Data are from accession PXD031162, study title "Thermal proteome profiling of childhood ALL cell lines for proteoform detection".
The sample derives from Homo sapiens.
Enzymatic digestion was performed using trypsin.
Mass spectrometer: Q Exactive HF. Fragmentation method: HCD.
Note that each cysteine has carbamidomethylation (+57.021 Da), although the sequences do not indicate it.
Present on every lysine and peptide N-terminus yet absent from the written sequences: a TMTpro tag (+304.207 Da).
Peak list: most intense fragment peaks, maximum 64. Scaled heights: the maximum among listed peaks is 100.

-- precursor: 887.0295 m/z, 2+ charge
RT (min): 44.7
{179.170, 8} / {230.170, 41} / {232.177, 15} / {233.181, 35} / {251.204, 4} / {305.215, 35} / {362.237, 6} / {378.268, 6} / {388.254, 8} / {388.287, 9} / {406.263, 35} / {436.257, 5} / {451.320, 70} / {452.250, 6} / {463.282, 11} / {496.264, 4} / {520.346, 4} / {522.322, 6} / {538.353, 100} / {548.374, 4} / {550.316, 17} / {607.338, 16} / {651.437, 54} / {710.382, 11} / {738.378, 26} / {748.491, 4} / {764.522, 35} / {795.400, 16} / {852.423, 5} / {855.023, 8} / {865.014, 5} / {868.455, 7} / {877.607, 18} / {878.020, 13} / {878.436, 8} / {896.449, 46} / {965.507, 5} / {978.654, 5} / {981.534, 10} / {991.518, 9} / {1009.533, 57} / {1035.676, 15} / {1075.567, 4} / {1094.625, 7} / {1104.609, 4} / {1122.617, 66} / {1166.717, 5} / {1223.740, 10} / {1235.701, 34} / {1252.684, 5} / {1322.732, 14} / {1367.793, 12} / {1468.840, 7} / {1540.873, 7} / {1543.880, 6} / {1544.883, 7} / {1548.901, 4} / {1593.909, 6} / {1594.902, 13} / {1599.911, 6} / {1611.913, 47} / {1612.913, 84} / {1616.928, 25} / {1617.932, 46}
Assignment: TGSGMGTLLISK
Confidence: about even, 50%
Also possible: TGSGMGTLLLSK [about even, 50%]
Leucine and isoleucine cannot be told apart here.
Peak assignments, taking the likeliest candidate:
451.320 y1+
538.353 y2+
651.437 y3+
764.522 y4+
877.607 y5+
978.654 y6+
1035.676 y7+
1166.717 y8+
1223.740 y9+
1367.793 y11+
406.263 b1+
463.282 b2+
550.316 b3+
607.338 b4+
738.378 b5+
795.400 b6+
896.449 b7+
1009.533 b8+
1122.617 b9+
1235.701 b10+
1322.732 b11+
520.346 y2-H2O+
878.436 b7-H2O+
991.518 b8-H2O+
1104.609 b9-H2O+
378.268 a1+
522.322 a3+
710.382 a5+
868.455 a7+
981.534 a8+
1094.625 a9+
878.020 prec-H2O++
305.215 cleaved tag